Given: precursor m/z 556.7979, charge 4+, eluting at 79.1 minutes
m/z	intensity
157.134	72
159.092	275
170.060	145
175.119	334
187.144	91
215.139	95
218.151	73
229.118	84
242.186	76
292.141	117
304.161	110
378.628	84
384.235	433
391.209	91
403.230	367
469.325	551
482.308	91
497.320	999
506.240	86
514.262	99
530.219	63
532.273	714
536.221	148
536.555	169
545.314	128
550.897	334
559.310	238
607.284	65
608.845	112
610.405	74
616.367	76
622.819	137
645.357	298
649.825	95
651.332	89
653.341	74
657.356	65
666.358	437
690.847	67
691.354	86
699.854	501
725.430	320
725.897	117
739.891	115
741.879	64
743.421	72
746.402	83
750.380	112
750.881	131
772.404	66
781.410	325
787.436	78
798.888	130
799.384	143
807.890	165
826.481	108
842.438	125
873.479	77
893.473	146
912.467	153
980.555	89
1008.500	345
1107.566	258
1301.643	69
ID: RLNIIDTPGHVDFTIEVER (99%)
Chemical formula: C98H158N28O31
Monoisotopic mass: 2223.1648 Da
Precursor mass error: -1.0 ppm
Intensity explained: 78%
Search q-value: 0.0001
Neutral mass: 2223.162 Da
Peaks accounted for: {"y1": 175.12, "y2": 304.16, "y3": 403.23, "y4": 532.27, "y5": 645.36, "y6": 746.40, "y7": 893.47, "y8": 1008.50, "y9": 1107.57, "y10^2": 622.82, "y11": 1301.64, "y11^2": 651.33, "y12^2": 699.85, "y13^2": 750.38, "y14^2": 807.89, "b3": 384.24, "b4": 497.32, "b5": 610.41, "b6": 725.43, "b7": 826.48, "b9": 980.56, "b10^2": 559.31, "b11^2": 608.85, "b12^2": 666.36, "b13^2": 739.89, "y4-18": 514.26, "y12-18^2": 690.85, "y14-18^2": 798.89, "y14-17^2": 799.38, "y16-17^2": 912.47, "b12-18^2": 657.36, "b14-18^2": 781.41, "a4": 469.33, "TI-28 internal": 187.14, "TI internal": 215.14, "ID internal": 229.12, "PGH internal": 292.14, "PGHV internal": 391.21, "PGHVD internal": 506.24, "y12-18^2 iso1": 691.35, "y13^2 iso1": 750.88}

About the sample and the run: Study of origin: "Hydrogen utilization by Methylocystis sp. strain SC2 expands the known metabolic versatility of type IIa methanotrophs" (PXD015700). The sample originates from Methylocystis hydrogenophila. For digestion, trypsin was used. Mass spectrometer: Q Exactive.